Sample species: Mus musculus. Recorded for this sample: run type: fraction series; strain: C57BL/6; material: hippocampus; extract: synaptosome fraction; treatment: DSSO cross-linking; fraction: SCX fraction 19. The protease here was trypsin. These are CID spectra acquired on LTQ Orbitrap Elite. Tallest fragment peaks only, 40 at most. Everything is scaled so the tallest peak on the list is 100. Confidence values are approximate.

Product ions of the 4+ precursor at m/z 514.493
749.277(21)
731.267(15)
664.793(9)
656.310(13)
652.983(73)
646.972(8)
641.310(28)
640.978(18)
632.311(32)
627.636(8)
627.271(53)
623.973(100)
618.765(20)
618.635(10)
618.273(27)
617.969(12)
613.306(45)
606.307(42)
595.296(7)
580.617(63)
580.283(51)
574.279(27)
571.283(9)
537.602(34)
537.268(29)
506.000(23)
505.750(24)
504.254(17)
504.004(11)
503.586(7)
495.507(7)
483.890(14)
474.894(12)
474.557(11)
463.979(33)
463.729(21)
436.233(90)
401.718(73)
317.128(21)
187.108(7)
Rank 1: C[Carbamidomethyl]GVETSN[Deamidated]NRPHPVWLC[Carbamidomethyl]K [0.65]; else C[Carbamidomethyl]GVETSNN[Deamidated]RPHPVWLC[Carbamidomethyl]K [0.30]
The doubt is over which residue is modified.
Protein: Rabphilin-3A (Rph3a, P47708); Location: 122-138; Neutral mass: 2053.943 Da
Ions assigned (best match):
m/z 317.128: b3
m/z 401.718: y6^2+
m/z 436.233: y10^3+
m/z 483.890: b13^3+
m/z 503.586: y12^3+
m/z 537.268: y13^3+
m/z 537.602: y13^3+ isotope
m/z 580.283: y14^3+
m/z 580.617: y14^3+ isotope
m/z 606.307: y4
m/z 613.306: y15^3+
m/z 627.271: b11^2+
m/z 632.311: y16^3+
m/z 731.267: b7-H2O
m/z 749.277: b7